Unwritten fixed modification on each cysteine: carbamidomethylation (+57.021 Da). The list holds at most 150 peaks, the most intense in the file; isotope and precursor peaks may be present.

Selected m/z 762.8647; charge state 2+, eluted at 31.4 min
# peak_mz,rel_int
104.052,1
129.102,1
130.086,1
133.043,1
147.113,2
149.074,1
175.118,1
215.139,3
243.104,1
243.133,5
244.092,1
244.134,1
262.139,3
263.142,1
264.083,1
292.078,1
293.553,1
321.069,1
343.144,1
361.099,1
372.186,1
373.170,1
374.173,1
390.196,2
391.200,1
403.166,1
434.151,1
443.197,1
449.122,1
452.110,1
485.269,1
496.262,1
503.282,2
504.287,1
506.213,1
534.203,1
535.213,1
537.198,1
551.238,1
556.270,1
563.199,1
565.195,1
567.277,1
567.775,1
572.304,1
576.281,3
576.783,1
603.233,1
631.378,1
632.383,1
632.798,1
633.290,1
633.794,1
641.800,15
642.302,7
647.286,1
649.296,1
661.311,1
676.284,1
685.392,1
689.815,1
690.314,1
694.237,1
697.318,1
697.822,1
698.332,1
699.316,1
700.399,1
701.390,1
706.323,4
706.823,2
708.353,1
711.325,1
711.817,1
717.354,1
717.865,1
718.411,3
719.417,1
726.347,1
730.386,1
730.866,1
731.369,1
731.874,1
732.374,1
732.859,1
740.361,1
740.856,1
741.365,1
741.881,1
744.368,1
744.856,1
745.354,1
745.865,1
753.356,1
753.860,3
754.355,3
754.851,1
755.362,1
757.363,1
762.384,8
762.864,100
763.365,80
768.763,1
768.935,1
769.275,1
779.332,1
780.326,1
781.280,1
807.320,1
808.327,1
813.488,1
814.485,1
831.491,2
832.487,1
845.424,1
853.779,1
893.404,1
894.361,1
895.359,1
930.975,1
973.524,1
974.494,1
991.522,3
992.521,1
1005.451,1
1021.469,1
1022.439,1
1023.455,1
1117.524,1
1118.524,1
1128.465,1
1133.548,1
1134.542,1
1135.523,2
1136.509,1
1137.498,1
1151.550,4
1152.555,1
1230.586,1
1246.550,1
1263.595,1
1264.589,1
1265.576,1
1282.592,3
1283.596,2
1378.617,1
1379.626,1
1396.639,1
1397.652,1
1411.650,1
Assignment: LEMCCLSKLQDK, 99%
Mods: only the fixed ones
Chemical formula: C62H109N17O21S3
Theoretical neutral mass: 1523.7146 Da
Precursor mass error: +0.2 ppm
Bonds covered: 11 of 11
Measured neutral mass: 1523.715 Da
Ions assigned: 104.052 -> imm. M, 129.102 -> y1-H2O, 130.086 -> y1-NH3, 133.043 -> imm. C(cam), 147.113 -> y1, 215.139 -> a2, 243.133 -> b2, 244.092 -> internal-QD, 244.134 -> y2-H2O, 262.139 -> y2, 263.142 -> y2 M+1, 264.083 -> internal-MC-CO, 292.078 -> internal-MC, 321.069 -> internal-CC, 372.186 -> y3-H2O, 373.170 -> y3-NH3, 374.173 -> b3, 390.196 -> y3, 391.200 -> y3 M+1, 434.151 -> internal-CCL, 452.110 -> internal-MCC, 485.269 -> y4-H2O, 496.262 -> y8++, 503.282 -> y4, 504.287 -> y4 M+1, 506.213 -> a4, 534.203 -> b4, 565.195 -> internal-MCCL, 567.277 -> y9-H2O++, 567.775 -> y9-NH3++, 576.281 -> y9++, 576.783 -> y9++ M+1, 631.378 -> y5, 632.383 -> y5 M+1, 632.798 -> y10-H2O++, 633.290 -> y10-NH3++, 633.794 -> y10-NH3++ M+1, 641.800 -> y10++, 642.302 -> y10++ M+1, 689.815 -> b11++, 690.314 -> b11++ M+1, 694.237 -> b5, 697.318 -> y11-H2O++, 697.822 -> y11-H2O++ M+1, 700.399 -> y6-H2O, 701.390 -> y6-NH3, 706.323 -> y11++, 706.823 -> y11++ M+1, 718.411 -> y6, 719.417 -> y6 M+1, 753.860 -> parent-H2O++, 754.355 -> parent-NH3++, 754.851 -> parent-NH3++ M+1, 762.864 -> parent++, 763.365 -> parent++ M+1, 807.320 -> b6, 808.327 -> b6 M+1, 813.488 -> y7-H2O, 814.485 -> y7-H2O M+1, 831.491 -> y7, 832.487 -> y7 M+1, 894.361 -> b7, 895.359 -> b7 M+1, 973.524 -> y8-H2O, 974.494 -> y8-NH3, 991.522 -> y8, 992.521 -> y8 M+1, 1022.439 -> b8, 1117.524 -> b9-H2O, 1118.524 -> b9-H2O M+1, 1133.548 -> y9-H2O, 1134.542 -> y9-NH3, 1135.523 -> b9, 1151.550 -> y9, 1152.555 -> y9 M+1, 1246.550 -> b10-NH3, 1263.595 -> b10, 1264.589 -> b10 M+1, 1265.576 -> y10-NH3, 1282.592 -> y10, 1283.596 -> y10 M+1, 1378.617 -> b11, 1379.626 -> b11 M+1, 1411.650 -> y11

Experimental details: Sample details: run type: standard. For these spectra the fragmentation method was HCD. Material: synthetic peptides.